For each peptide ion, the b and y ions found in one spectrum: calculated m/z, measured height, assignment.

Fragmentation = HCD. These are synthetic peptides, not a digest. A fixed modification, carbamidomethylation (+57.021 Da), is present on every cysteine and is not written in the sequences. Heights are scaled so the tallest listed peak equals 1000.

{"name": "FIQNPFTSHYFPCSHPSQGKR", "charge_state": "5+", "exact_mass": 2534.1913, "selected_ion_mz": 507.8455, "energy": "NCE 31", "masses": [175.119, 261.160, 288.167, 336.693, 360.235, 385.189, 389.218, 448.738, 503.261, 528.754, 534.253, 563.263, 575.326, 577.280, 596.946, 645.969, 650.814, 672.379, 678.320, 716.334, 732.346, 800.875, 809.438, 844.392, 894.915, 896.470, 1153.553], "heights": [271, 200, 48, 285, 33, 128, 68, 33, 102, 96, 198, 132, 348, 1000, 280, 276, 332, 679, 507, 84, 286, 106, 72, 92, 60, 66, 72], "ann": ["y1", "b2", "y5^2+", "y6^2+", "y3", "y10^3+", "b3", "y8^2+", "b4", "y9^2+", "y13^3+", "y14^3+", "y5", "y10^2+", "y15^3+", "y16^3+", "y11^2+", "y6", "y17^3+", "y18^3+", "y12^2+", "y13^2+", "y7", "y14^2+", "y15^2+", "y8", "y10"]}

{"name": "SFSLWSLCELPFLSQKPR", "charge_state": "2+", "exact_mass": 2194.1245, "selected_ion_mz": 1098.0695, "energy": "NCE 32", "masses": [175.119, 235.108, 272.172, 322.140, 400.267, 435.224, 528.325, 615.357, 621.303, 687.864, 708.335, 728.441, 744.406, 787.922, 821.419, 875.510, 880.961, 937.503, 972.562, 981.019, 1085.647, 1110.492, 1214.689, 1223.577, 1374.720, 1487.804, 1574.836, 1760.915], "heights": [35, 110, 209, 237, 80, 99, 48, 229, 100, 17, 59, 68, 26, 64, 20, 43, 71, 29, 1000, 40, 208, 27, 171, 21, 283, 95, 161, 31], "ann": ["y1", "b2", "y2", "b3", "y3", "b4", "y4", "y5", "b5", "y11^2+", "b6", "y6", "y12^2+", "y13^2+", "b7", "y7", "y14^2+", "y15^2+", "y8", "y16^2+", "y9", "b9", "y10", "b10", "y11", "y12", "y13", "y14"]}

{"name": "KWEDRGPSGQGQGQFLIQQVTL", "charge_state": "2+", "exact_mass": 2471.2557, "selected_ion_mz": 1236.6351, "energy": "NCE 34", "masses": [132.102, 233.150, 315.182, 332.218, 444.224, 460.277, 559.251, 588.335, 599.784, 663.813, 692.324, 715.352, 756.353, 772.374, 829.887, 869.426, 886.429, 942.971, 956.458, 1007.000, 1013.480, 1071.030, 1120.564, 1141.538, 1171.088, 1198.560, 1326.619, 1383.640, 1511.699], "heights": [31, 300, 81, 56, 124, 112, 277, 124, 21, 92, 103, 212, 429, 127, 636, 120, 1000, 558, 99, 454, 118, 402, 198, 186, 61, 101, 139, 48, 40], "ann": ["y1", "y2", "b2", "y3", "b3", "y4", "b4", "y5", "b11^2+", "b12^2+", "b13^2+", "b5", "b14^2+", "b6", "b15^2+", "b7", "b16^2+", "b17^2+", "b8", "b18^2+", "b9", "b19^2+", "b20^2+", "b10", "b21^2+", "b11", "b12", "b13", "b14"]}

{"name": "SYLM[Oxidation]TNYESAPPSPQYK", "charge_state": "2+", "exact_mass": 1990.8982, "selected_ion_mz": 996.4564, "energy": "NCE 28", "masses": [147.113, 251.103, 310.176, 364.187, 438.235, 511.222, 535.287, 612.270, 622.320, 719.372, 726.313, 814.867, 816.425, 887.462, 889.376, 974.494, 1018.419, 1103.537, 1176.488, 1266.600, 1380.643, 1481.691], "heights": [19, 72, 47, 86, 4, 75, 227, 33, 22, 71, 18, 7, 1000, 98, 37, 150, 21, 125, 36, 71, 56, 59], "ann": ["y1", "b2", "y2", "b3", "y3", "b4", "y4", "b5", "y5", "y6", "b6", "y14^2+", "y7", "y8", "b7", "y9", "b8", "y10", "b10", "y11", "y12", "y13"]}

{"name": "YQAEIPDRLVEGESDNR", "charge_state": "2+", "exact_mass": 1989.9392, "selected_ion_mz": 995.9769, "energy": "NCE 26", "masses": [175.119, 289.162, 292.129, 491.221, 492.209, 587.794, 605.293, 677.285, 693.834, 750.376, 750.870, 817.373, 850.416, 973.474, 1174.581, 1314.669, 1702.792], "heights": [42, 1000, 27, 124, 41, 308, 40, 229, 45, 340, 147, 37, 42, 28, 136, 186, 203], "ann": ["y1", "y2", "b2", "y4", "b4", "y10^2+", "b5", "y6", "y12^2+", "y13^2+", "b13^2+", "b7", "y15^2+", "b8", "y10", "b11", "b15"]}

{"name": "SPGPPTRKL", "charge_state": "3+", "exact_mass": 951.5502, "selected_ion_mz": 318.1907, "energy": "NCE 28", "masses": [132.102, 185.092, 242.114, 260.197, 307.703, 339.166, 356.229, 384.740, 416.298, 433.266, 517.346, 614.398, 711.451, 768.473], "heights": [15, 59, 20, 12, 97, 4, 417, 268, 27, 65, 96, 1000, 75, 149], "ann": ["y1", "b2", "b3", "y2", "y5^2+", "b4", "y6^2+", "y7^2+", "y3", "y8^2+", "y4", "y5", "y6", "y7"]}

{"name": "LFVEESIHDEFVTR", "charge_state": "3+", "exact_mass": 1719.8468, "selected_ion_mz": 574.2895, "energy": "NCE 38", "masses": [175.119, 261.160, 276.167, 375.235, 452.220, 489.271, 508.762, 522.303, 552.278, 600.283, 616.799, 651.346, 681.320, 730.854, 766.373, 804.389, 903.432, 1016.516, 1103.548, 1232.591, 1361.633], "heights": [295, 393, 121, 73, 742, 7, 78, 265, 123, 13, 108, 539, 163, 128, 779, 32, 1000, 177, 230, 150, 89], "ann": ["y1", "b2", "y2", "y3", "y7^2+", "b4", "y8^2+", "y4", "y9^2+", "b10^2+", "y10^2+", "y5", "y11^2+", "y12^2+", "y6", "y13^2+", "y7", "y8", "y9", "y10", "y11"]}

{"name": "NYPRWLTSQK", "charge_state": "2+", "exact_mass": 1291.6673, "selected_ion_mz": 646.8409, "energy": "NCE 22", "masses": [147.113, 275.171, 278.114, 362.203, 463.251, 508.288, 531.267, 573.788, 589.819, 830.431, 931.478, 1015.568, 1018.510, 1146.569], "heights": [300, 90, 292, 232, 134, 1000, 64, 92, 137, 167, 185, 540, 125, 397], "ann": ["y1", "y2", "b2", "y3", "y4", "y8^2+", "b4", "b9^2+", "y9^2+", "b6", "b7", "y8", "b8", "b9"]}

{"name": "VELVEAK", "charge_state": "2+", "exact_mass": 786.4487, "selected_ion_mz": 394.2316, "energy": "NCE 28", "masses": [147.113, 218.150, 223.634, 229.118, 280.176, 342.202, 347.193, 441.271, 446.261, 559.345, 688.388], "heights": [57, 254, 7, 525, 13, 126, 160, 6, 221, 1000, 536], "ann": ["y1", "y2", "y4^2+", "b2", "y5^2+", "b3", "y3", "b4", "y4", "y5", "y6"]}

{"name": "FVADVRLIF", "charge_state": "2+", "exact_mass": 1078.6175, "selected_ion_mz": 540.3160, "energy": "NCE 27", "masses": [166.086, 247.144, 279.170, 318.181, 344.692, 401.235, 433.208, 457.777, 466.782, 548.355, 647.424, 688.378, 762.451, 801.462, 833.488, 914.546, 932.556], "heights": [78, 274, 15, 38, 12, 28, 23, 18, 10, 24, 199, 10, 125, 71, 1000, 76, 64], "ann": ["y1", "b2", "y2", "b3", "b6^2+", "b7^2+", "b4", "b8^2+", "y8^2+", "y4", "y5", "b6", "y6", "b7", "y7", "b8", "y8"]}

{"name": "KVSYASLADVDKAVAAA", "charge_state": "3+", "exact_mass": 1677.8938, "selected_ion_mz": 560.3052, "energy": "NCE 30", "masses": [161.092, 228.171, 232.129, 315.203, 318.671, 331.198, 372.716, 375.213, 402.235, 410.732, 468.245, 478.266, 517.779, 530.330, 549.303, 575.293, 636.335, 639.340, 645.357, 674.859, 724.393, 744.425, 749.419, 759.912, 795.430, 820.456, 859.452, 930.489, 935.483, 1034.552, 1149.579], "heights": [1000, 87, 196, 97, 26, 25, 29, 49, 28, 91, 78, 119, 15, 83, 323, 50, 737, 104, 539, 982, 722, 192, 842, 640, 200, 338, 352, 165, 516, 236, 177], "ann": ["y2", "b2", "y3", "b3", "b6^2+", "y4", "y8^2+", "b7^2+", "y5", "b8^2+", "b9^2+", "b4", "b10^2+", "y6", "b5", "b11^2+", "b6", "b12^2+", "y7", "b13^2+", "b14^2+", "y8", "b7", "b15^2+", "b16^2+", "b8", "y9", "y10", "b9", "b10", "b11"]}

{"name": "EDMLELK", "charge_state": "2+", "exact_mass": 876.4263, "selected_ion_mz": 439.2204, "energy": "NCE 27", "masses": [147.113, 245.077, 251.665, 260.197, 317.186, 374.699, 376.117, 389.239, 489.201, 502.324, 633.364, 748.391], "heights": [385, 136, 17, 802, 154, 16, 36, 768, 29, 1000, 509, 164], "ann": ["y1", "b2", "y4^2+", "y2", "y5^2+", "y6^2+", "b3", "y3", "b4", "y4", "y5", "y6"]}

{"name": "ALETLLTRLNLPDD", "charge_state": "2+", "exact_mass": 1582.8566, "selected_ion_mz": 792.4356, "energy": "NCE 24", "masses": [134.045, 185.128, 249.072, 314.171, 346.124, 415.219, 449.771, 459.209, 506.314, 528.303, 563.335, 573.251, 585.330, 619.877, 635.854, 641.387, 668.403, 686.336, 700.375, 725.917, 742.435, 842.437, 898.536, 943.484, 1011.620, 1056.568, 1125.663, 1169.652, 1238.747, 1270.700, 1399.743], "heights": [1, 47, 17, 27, 1000, 37, 6, 117, 4, 49, 32, 17, 1, 45, 1, 22, 7, 14, 6, 2, 7, 35, 35, 76, 49, 93, 79, 22, 426, 28, 11], "ann": ["y1", "b2", "y2", "b3", "y3", "b4", "b8^2+", "y4", "b9^2+", "b5", "b10^2+", "y5", "y10^2+", "b11^2+", "y11^2+", "b6", "b12^2+", "y6", "y12^2+", "b13^2+", "b7", "y7", "b8", "y8", "b9", "y9", "b10", "y10", "b11", "y11", "y12"]}